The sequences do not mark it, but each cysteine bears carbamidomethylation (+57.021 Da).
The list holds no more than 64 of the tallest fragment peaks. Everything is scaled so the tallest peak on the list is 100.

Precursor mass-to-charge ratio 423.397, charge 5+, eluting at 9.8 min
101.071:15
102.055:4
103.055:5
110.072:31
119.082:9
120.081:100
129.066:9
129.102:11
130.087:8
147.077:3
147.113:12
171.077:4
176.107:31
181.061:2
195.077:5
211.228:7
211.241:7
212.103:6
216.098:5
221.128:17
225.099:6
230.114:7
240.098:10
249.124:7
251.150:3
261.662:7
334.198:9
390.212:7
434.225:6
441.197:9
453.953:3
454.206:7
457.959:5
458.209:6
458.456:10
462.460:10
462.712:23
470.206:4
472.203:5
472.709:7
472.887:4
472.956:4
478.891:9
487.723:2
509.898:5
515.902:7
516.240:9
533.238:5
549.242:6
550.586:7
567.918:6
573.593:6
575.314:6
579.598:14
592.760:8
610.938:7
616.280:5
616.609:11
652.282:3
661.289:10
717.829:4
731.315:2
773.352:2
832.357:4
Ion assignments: y1 (147.113) | y4 (434.225) | y6 (731.315) | y7 (832.357) | y9²⁺ (549.242) | y10²⁺ (592.760) | y11²⁺ (661.289) | y11³⁺ (441.197) | y12²⁺ (717.829) | y12³⁺ (478.891) | y14³⁺ (550.586) | y15³⁺ (579.598) | b2 (249.124) | y1-H2O (129.102) | y1-NH3 (130.087) | y8-NH3²⁺ (472.203) | y11-H2O²⁺ (652.282) | y13-NH3²⁺ (773.352) | b5-H2O (533.238) | a2 (221.128) | int. TQ-H2O (212.103) | int. QS (216.098) | int. HS (225.099) | int. TQ (230.114) | int. LH (251.150) | int. SHQT (454.206) | Imm-Q (101.071) | Imm-E (102.055) | Imm-H (110.072) | Imm-F (120.081)
Candidates:
1. FTQSSQLHSHQTCHTGEK [almost certain]
Calculated monoisotopic mass: 2111.9443 Da
Intensity explained: 57%
Protein match: Zinc finger protein 221 (ZNF221, Q9UK13)
Residues: 515-532

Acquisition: This sample is of Homo sapiens origin. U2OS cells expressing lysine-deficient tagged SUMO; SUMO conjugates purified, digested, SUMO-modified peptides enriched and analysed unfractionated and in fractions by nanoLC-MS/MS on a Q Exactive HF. Sample conditions: strain: U2OS; material: cells; method: Q Exactive HF; fraction: F3. Cleavage enzyme: trypsin. These are HCD spectra.